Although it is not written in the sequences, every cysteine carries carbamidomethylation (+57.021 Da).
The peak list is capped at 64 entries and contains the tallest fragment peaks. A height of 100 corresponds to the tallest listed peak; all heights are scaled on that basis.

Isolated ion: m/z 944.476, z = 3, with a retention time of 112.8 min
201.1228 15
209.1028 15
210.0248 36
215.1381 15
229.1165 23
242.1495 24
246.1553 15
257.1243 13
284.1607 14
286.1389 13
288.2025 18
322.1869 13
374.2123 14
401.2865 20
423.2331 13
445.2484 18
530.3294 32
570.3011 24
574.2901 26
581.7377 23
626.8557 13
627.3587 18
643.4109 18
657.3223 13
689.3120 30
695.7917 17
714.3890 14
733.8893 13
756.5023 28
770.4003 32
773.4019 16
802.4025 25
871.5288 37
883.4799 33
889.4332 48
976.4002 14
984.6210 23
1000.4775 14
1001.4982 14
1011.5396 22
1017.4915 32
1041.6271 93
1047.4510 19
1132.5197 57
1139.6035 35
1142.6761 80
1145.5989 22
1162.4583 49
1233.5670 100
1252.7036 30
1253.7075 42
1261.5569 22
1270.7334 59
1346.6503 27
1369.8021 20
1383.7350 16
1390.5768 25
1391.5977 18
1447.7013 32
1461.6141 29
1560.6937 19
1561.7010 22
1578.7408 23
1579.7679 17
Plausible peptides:
1) KQDIGDILQQIMTITDQSLDEAQAR selected as M+1 | highly likely
Intensity explained: 51%
Bonds covered: 18 of 24
From protein: Pre-B-cell leukemia transcription factor 1 (PBX1, P40424)
Species: Homo sapiens
Labelled peaks: 1233.57 y11+; 1132.52 y10+; 889.43 y8+; 1253.71 b11+ isotope; 1139.60 b10+; 883.48 b8+; 1017.49 y9+; 1447.70 y13+; 770.40 b7+; 689.31 y6+; 1252.70 b11+; 1346.65 y12+; 574.29 y5+; 802.40 y7+; 570.30 b10++; 242.15 int LQ; 1578.74 y14+; 229.12 int DI; 1561.70 y14-NH3+; 1011.54 b9+; 445.25 y4+; 627.36 b11++ isotope; 1383.74 b12+; 201.12 int SL; 246.16 y2+; 215.14 int TI; 1000.48 y9-NH3+; 374.21 y3+; 286.14 int DIG; 733.89 b13-H2O++; 657.32 b6+; 626.86 b11++; 257.12 int QQ

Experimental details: Sample source (organism): Homo sapiens. The sample: material: lung tissue; clinical group: lung adenocarcinoma tumor; method: nanoLC-MS/MS, Q Exactive Plus, data-dependent, label-free. Enzyme used for proteolysis: trypsin. Fragmentation: HCD.